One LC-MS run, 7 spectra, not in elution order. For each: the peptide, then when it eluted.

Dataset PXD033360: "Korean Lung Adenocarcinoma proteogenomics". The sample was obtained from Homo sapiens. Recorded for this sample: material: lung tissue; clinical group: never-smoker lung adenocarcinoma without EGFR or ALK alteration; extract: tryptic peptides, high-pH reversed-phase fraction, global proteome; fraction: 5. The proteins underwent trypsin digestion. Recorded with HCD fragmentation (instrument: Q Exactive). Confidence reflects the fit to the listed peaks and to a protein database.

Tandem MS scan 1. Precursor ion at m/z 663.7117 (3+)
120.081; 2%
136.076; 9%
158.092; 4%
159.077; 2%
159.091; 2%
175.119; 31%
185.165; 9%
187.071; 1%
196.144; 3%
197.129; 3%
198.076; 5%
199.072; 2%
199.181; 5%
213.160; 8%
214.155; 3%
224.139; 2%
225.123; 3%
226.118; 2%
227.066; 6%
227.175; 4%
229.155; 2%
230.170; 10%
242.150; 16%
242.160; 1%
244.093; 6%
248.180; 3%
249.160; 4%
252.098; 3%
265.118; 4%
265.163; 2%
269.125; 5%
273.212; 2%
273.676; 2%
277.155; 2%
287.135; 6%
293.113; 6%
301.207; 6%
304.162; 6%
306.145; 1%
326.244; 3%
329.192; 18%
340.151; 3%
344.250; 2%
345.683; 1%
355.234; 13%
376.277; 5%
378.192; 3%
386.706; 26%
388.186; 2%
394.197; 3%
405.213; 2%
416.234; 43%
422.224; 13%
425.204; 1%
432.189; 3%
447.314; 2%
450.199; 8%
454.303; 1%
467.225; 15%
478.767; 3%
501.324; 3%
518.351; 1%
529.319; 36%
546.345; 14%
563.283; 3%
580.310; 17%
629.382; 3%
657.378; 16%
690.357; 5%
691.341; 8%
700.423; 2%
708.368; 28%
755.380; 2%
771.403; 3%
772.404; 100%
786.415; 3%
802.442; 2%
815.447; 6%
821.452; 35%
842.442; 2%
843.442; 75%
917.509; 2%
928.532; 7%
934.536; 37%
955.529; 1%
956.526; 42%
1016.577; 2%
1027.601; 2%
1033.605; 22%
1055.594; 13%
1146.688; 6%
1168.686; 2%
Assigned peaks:
immonium Y	136.076
y1-NH3	158.092
internal DA-CO	159.077
y1	175.119
internal LV-CO	185.165
internal DA	187.071
internal IL-CO	199.181
internal LV	213.160
internal LQ-CO	214.155
internal IL	227.175
tag ion	230.170
internal LQ	242.150
internal QD	244.093
internal LY-CO	249.160
internal YE-CO	265.118
a1	273.212
internal LY	277.155
y2-NH3	287.135
internal YE	293.113
b1	301.207
y2	304.162
internal LVI	326.244
y5-H2O(2+)	345.683
internal ILQ	355.234
internal QLY	405.213
b2	416.234
y3-NH3	450.199
internal VILQ	454.303
y3	467.225
a3	501.324
b3	529.319
y4-NH3	563.283
y4	580.310
a4	629.382
b4	657.378
y5-H2O	690.357
y5-NH3	691.341
y5	708.368
b5-NH3	755.380
b5	772.404
a6	815.447
y6	821.452
b6	843.442
y7-NH3	917.509
a7	928.532
y7	934.536
b7	956.526
y8-NH3	1016.577
a8	1027.601
y8	1033.605
b8	1055.594
y9	1146.688
b9	1168.686
Suggested sequence: (tmt)-ADLQDALVILQLYER - 99%
Recorded at 179.4 min

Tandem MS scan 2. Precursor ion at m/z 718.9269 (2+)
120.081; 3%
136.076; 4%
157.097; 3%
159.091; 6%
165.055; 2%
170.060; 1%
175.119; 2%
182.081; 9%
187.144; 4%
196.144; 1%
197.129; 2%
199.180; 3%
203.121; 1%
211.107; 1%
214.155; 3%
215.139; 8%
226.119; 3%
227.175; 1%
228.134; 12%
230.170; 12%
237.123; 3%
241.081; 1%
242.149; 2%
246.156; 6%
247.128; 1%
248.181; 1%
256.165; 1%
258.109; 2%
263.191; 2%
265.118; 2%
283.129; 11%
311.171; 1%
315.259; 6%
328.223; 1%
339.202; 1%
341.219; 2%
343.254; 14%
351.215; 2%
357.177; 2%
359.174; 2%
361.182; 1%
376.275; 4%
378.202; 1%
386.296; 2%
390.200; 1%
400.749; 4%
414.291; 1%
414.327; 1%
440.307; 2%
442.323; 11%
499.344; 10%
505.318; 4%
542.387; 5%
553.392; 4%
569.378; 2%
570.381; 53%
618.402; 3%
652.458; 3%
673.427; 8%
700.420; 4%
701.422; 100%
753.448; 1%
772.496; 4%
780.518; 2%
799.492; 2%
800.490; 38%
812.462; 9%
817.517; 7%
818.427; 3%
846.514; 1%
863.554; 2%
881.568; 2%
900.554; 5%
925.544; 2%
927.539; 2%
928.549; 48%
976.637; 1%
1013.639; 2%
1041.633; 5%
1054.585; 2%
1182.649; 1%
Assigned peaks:
immonium Y	136.076
internal VG	157.097
y1	182.081
internal IT-CO	187.144
internal IT-H2O	197.129
internal II-CO	199.180
internal QI-CO	214.155
internal IT	215.139
internal II	227.175
internal VQ	228.134
tag ion	230.170
internal QI	242.149
y2-H2O	265.118
y2	283.129
a1	315.259
internal IIT	328.223
internal VQI	341.219
b1	343.254
internal MVQ	359.174
y3-H2O	378.202
a2	414.327
b2	442.323
b3	499.344
a4	542.387
b4	570.381
a5	673.427
b5	701.422
a6	772.496
b6	800.490
a7	900.554
b7	928.549
a8	1013.639
b8	1041.633
Suggested sequence: (tmt)-IVGAMVQIITY - 90%
Recorded at 180.1 min

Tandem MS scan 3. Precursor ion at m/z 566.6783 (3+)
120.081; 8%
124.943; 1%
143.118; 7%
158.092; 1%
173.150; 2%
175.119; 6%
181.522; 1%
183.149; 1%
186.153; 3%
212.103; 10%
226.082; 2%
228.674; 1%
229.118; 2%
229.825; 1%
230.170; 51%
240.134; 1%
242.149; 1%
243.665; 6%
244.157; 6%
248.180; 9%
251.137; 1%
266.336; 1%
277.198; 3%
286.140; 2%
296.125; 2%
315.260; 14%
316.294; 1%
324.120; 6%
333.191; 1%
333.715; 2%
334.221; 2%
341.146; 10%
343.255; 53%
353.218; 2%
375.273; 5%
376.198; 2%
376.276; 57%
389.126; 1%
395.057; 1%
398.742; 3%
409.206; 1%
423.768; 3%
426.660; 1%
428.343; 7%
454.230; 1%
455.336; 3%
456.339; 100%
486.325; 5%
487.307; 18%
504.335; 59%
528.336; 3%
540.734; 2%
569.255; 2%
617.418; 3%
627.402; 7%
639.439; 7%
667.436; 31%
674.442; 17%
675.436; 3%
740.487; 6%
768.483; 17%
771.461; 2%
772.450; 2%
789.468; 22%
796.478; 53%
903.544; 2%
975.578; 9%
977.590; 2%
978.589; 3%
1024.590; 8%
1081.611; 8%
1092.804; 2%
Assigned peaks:
internal PN	212.103
internal ID	229.118
tag ion	230.170
internal LQ	242.149
y2-NH3(2+)	244.157
internal IDG	286.140
a1	315.260
internal PNE	341.146
b1	343.255
y1	376.276
a2	428.343
internal LPNE	454.230
b2	456.339
y2-H2O	486.325
y2-NH3	487.307
y2	504.335
internal PNEID	569.255
y3	617.418
a4	639.439
b4	667.436
y4	674.442
a5	768.483
y5-H2O	771.461
y5	789.468
b5	796.478
b7	1024.590
b8	1081.611
Suggested sequence: (tmt)-LLPNEIDGLQK(tmt) - 99%
Recorded at 152.8 min

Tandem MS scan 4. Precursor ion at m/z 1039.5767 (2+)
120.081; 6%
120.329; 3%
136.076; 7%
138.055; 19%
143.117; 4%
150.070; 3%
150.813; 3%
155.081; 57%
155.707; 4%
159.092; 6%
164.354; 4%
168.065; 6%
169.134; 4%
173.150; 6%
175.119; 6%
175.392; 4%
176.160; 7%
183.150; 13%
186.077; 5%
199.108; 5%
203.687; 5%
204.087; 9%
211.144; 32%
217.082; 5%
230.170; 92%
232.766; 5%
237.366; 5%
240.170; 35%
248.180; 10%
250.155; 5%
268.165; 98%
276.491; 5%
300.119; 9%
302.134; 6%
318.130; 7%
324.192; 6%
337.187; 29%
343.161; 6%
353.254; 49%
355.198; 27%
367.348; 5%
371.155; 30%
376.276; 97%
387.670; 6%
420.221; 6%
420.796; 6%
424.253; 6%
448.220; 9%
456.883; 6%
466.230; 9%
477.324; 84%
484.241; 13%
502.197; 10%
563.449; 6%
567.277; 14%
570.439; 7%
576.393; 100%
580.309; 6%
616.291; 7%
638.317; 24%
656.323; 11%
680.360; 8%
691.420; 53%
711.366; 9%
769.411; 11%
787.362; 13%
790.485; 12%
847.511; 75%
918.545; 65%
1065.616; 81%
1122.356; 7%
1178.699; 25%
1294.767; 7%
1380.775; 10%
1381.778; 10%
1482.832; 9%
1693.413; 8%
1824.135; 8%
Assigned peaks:
immonium F	120.081
internal PG	155.081
a2	183.150
b2	211.144
internal SE	217.082
tag ion	230.170
a3	240.170
b3-H2O	250.155
b3	268.165
internal SET-H2O	300.119
internal ETA	302.134
internal SET	318.130
internal AGVD	343.161
internal PGIS	355.198
y1	376.276
y2	477.324
internal PGISE	484.241
y3	576.393
b7-H2O	680.360
y4	691.420
b8	769.411
y5	790.485
y6	847.511
y7	918.545
y8	1065.616
y9	1178.699
y11	1380.775
y11 M+1	1381.778
Suggested sequence: LPGISETAMIFAGVDVTK(tmt) - 95% or LPGSIETAMIFAGVDVTK(tmt) - 5%
Recorded at 170.5 min

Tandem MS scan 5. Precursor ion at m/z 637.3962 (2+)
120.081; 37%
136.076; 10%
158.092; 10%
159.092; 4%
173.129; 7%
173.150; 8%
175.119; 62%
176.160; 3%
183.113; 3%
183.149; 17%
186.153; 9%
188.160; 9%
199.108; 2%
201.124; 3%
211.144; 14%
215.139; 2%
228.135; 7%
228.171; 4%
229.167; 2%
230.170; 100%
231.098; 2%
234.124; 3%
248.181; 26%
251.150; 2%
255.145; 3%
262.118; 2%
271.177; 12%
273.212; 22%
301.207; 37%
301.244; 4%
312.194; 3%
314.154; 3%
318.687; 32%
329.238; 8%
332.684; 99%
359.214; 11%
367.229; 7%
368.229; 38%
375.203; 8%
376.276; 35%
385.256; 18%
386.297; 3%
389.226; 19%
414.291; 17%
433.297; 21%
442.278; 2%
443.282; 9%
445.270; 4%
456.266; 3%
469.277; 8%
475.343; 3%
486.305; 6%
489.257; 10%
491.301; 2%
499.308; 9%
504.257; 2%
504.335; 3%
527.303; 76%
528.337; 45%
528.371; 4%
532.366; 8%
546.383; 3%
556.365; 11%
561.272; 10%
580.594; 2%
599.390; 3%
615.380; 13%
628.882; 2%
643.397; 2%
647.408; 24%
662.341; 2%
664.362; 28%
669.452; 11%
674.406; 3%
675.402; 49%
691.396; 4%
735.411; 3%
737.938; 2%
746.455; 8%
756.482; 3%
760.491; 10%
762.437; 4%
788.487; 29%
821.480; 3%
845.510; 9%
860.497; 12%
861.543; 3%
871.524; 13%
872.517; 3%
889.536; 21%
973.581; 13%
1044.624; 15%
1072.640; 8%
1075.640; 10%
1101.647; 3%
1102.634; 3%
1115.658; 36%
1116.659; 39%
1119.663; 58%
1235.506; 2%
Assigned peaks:
immonium F	120.081
y1-NH3	158.092
y1	175.119
tag ion	230.170
y2-NH3	271.177
a1	273.212
b1	301.207
internal LTP	312.194
y3-NH3	368.229
internal LNF	375.203
y3	385.256
a2	386.297
b2	414.291
y4-NH3	469.277
y4	486.305
b3	528.337
y5	599.390
parent-NH3(2+)	628.882
a4	647.408
b4	675.402
y6	746.455
a5	760.491
b5	788.487
y7	860.497
a6	861.543
b6-H2O	871.524
b6	889.536
y8	973.581
Suggested sequence: (tmt)-ALNFLTPLR - 99%
Recorded at 160.2 min

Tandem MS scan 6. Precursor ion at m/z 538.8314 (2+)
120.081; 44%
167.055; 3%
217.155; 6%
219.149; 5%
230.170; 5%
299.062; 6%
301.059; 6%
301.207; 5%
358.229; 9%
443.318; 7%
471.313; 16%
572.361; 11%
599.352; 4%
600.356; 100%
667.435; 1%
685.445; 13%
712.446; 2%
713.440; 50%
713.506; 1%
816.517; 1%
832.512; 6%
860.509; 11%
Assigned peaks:
immonium F	120.081
y2	217.155
tag ion	230.170
b1	301.207
b2	358.229
a3	443.318
b3	471.313
a4	572.361
b4	600.356
a5	685.445
b5	713.440
a6	832.512
b6	860.509
Suggested sequence: (tmt)-AGIEIFVV - 99%
Recorded at 178.1 min

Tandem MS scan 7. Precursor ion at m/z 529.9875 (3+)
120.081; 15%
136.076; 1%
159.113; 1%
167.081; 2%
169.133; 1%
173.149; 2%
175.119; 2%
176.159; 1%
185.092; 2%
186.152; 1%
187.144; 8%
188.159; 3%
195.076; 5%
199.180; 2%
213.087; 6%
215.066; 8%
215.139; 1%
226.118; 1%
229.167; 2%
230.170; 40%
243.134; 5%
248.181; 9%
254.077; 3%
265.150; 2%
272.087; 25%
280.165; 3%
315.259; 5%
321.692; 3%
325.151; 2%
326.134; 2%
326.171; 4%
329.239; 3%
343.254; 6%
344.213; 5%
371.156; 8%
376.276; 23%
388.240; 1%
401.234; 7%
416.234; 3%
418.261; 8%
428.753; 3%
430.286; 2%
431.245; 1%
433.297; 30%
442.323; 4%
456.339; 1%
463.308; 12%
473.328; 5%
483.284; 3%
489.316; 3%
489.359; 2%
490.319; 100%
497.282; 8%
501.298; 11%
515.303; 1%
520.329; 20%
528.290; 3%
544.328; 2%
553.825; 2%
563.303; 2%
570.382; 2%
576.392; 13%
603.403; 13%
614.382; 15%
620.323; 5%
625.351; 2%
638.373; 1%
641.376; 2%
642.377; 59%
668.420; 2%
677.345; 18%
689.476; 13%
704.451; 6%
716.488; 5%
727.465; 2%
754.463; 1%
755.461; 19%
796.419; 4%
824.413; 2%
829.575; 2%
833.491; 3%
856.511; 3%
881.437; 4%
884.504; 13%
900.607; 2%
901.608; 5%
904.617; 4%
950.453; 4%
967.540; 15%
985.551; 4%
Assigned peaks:
internal TI-CO	187.144
internal TI	215.139
tag ion	230.170
internal LE	243.134
b1	344.213
y1	376.276
b2	401.234
y2	433.297
y3	490.319
a3	501.298
y4	603.403
a4	614.382
b4-NH3	625.351
b4	642.377
y5	704.451
a5	727.465
b5	755.461
y6	833.491
a6	856.511
b6	884.504
b7-H2O	967.540
b7	985.551
Suggested sequence: (tmt)-NGQILETIGGK(tmt) - 99%
Recorded at 135.2 min